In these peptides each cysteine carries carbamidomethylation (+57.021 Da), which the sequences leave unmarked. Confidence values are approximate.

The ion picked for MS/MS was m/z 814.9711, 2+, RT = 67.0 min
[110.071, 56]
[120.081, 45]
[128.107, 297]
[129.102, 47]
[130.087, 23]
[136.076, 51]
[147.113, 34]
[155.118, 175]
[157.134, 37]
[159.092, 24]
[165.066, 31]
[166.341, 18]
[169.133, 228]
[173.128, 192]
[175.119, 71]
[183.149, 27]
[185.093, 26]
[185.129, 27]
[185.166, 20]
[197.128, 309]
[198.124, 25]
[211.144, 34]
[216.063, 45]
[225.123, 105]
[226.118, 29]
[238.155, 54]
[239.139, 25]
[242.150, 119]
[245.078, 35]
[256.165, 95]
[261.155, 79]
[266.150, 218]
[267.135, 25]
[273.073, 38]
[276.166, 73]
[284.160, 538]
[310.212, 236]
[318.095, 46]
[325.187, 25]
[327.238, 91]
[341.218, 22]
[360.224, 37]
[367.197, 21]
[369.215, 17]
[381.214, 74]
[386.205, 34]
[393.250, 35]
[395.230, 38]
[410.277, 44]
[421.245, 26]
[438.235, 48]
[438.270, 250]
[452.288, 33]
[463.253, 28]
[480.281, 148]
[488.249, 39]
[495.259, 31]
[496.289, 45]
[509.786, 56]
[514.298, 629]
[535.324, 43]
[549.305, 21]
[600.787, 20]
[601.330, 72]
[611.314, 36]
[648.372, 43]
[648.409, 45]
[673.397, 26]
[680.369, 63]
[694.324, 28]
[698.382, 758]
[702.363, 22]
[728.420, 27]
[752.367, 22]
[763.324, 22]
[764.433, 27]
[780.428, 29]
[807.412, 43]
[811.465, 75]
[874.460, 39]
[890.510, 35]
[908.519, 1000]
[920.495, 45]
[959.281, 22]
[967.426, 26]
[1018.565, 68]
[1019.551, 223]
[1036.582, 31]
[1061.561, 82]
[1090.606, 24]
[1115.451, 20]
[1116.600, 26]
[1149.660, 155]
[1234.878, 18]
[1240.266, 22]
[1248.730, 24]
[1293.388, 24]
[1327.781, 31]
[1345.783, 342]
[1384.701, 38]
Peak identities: 147.11 -> y1+ +K, 261.16 -> y3+ +GG, 360.22 -> y4+ +V, 514.30 -> y6+ +PG, 601.33 -> y7+ +S, 698.38 -> y8+ +P, 811.47 -> y9+ +L, 908.52 -> y10+ +P, 1036.58 -> y11+ +Q, 1149.66 -> y12+ +L, 1248.73 -> y13+ +V, 1345.78 -> y14+ +P, 673.40 -> y14++, 284.16 -> b2+ +[Acetyl]-LQ, 381.21 -> b3+ +P, 480.28 -> b4+ +V, 129.10 -> y1-H2O+, 130.09 -> y1-NH3+, 680.37 -> y8-H2O+, 890.51 -> y10-H2O+, 1018.57 -> y11-H2O+, 1019.55 -> y11-NH3+, 509.79 -> y11-H2O++, 1327.78 -> y14-H2O+, 728.42 -> y15-H2O++, 266.15 -> b2-H2O+, 267.14 -> b2-NH3+, 463.25 -> b4-NH3+, 128.11 -> a1+, 256.17 -> a2+, 452.29 -> a4+, 169.13 -> PV-CO internal, 183.15 -> PL-CO internal, 185.09 -> PS internal, 197.13 -> PV internal, 198.12 -> QP-CO internal, 211.14 -> PL internal, 226.12 -> QP internal, 242.15 -> LQ internal, 310.21 -> PVL internal, 325.19 -> QPV internal, 341.22 -> VLQ internal, 395.23 -> PLPS internal, 438.24 -> PSPGV internal, 438.27 -> QPVL internal, 495.26 -> PSPGVG internal, 535.32 -> PVLQP internal, 549.31 -> PLPSPG internal, 648.41 -> PVLQPL internal
Rank 1: [Acetyl]-LQPVLQPLPSPGVGGK
P(correct): 0.99
Mass error: -1.3 ppm
Order not fixed by the main ion series: L1-Q2, P11-G12

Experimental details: The sample was sourced from Homo sapiens. Sample conditions: clinical group: histologically normal; time: adult; material: testis; extract: SDS-PAGE gel protein fractionation; method: gel fractionation, LTQ Orbitrap Elite; fraction: 04. The digesting enzyme was trypsin. Fragmentation used: HCD.